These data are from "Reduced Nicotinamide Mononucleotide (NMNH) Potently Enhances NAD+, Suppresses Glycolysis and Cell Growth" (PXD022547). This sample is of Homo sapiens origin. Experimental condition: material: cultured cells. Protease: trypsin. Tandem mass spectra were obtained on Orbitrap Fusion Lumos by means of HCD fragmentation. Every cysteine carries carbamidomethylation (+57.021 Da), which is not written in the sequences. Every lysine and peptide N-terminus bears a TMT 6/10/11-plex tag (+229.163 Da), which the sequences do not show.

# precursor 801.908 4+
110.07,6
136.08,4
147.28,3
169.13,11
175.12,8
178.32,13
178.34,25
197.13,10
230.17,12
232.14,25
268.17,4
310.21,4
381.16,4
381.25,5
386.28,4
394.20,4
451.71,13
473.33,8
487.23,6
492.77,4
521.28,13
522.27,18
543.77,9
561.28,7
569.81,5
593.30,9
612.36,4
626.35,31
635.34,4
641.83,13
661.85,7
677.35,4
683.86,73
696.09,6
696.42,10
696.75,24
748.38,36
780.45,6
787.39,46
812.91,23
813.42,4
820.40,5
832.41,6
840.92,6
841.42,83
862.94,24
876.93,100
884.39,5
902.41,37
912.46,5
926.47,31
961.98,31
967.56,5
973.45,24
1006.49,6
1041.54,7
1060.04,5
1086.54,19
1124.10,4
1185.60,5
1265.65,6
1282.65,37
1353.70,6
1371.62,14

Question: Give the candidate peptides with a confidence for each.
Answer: RPETPSSGPLDEEGAVAPVLAN(deam)GHAPYSR (confidence 99%)

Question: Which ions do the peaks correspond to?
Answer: 175.12 [y1]; 522.27 [y4]; 593.30 [y5]; 787.39 [y7]; 394.20 [y7++]; 902.41 [y8]; 451.71 [y8++]; 973.45 [y9]; 487.23 [y9++]; 1086.54 [y10]; 543.77 [y10++]; 1185.60 [y11]; 1282.65 [y12]; 641.83 [y12++]; 1353.70 [y13]; 677.35 [y13++]; 386.28 [b1]; 612.36 [b3]; 492.77 [b7++]; 521.28 [b8++]; 569.81 [b9++]; 626.35 [b10++]; 683.86 [b11++]; 748.38 [b12++]; 812.91 [b13++]; 841.42 [b14++]; 876.93 [b15++]; 926.47 [b16++]; 961.98 [b17++]; 1060.04 [b19++]; 884.39 [y8-H2O]; 832.41 [b14-H2O++]; 169.13 [PV-CO internal]; 197.13 [PV internal]; 268.17 [GPL internal]; 310.21 [PVL internal]; 110.07 [immonium H]; 136.08 [immonium Y]; 230.17 [cleaved tag]

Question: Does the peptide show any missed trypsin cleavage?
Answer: No missed cleavages.